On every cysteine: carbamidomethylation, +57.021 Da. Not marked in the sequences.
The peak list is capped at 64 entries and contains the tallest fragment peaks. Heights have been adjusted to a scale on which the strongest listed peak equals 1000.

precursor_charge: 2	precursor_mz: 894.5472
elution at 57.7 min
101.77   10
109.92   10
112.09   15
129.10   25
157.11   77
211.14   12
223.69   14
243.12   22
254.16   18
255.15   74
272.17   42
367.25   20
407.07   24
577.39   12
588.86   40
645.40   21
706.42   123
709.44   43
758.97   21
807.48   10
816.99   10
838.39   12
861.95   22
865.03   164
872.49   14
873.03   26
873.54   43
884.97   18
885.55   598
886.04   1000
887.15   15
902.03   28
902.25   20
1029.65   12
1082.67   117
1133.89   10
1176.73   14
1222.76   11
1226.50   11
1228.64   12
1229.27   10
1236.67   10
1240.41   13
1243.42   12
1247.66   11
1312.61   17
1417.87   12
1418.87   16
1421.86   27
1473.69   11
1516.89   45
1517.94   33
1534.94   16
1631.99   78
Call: RPLPLEPLLFLQVPR - 0.99
PTMs: none
Formula: C86H142N22O19
Theoretical neutral mass: 1787.0822 Da
Intensity explained: 79%
Cleavages seen: 11 of 14
Peak identities: 112.09 -> immonium R-NH3 | 157.11 -> y1-H2O | 211.14 -> internal PL | 254.16 -> b2 | 255.15 -> y2-NH3 | 272.17 -> y2 | 367.25 -> b3 | 577.39 -> b5 | 588.86 -> b10 2+ | 645.40 -> b11 2+ | 706.42 -> b6 | 709.44 -> b12 2+ | 758.97 -> b13 2+ | 807.48 -> b14 2+ | 885.55 -> precursor-H2O 2+ | 886.04 -> precursor-NH3 2+ | 1029.65 -> b9 | 1082.67 -> y9 | 1176.73 -> b10 | 1417.87 -> b12 | 1418.87 -> b12 13C | 1421.86 -> y12 | 1517.94 -> y13-NH3 | 1534.94 -> y13 | 1631.99 -> y14

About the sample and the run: Recorded for this sample: run type: standard. Peptides were fragmented with HCD. These are synthetic peptides, not a digest.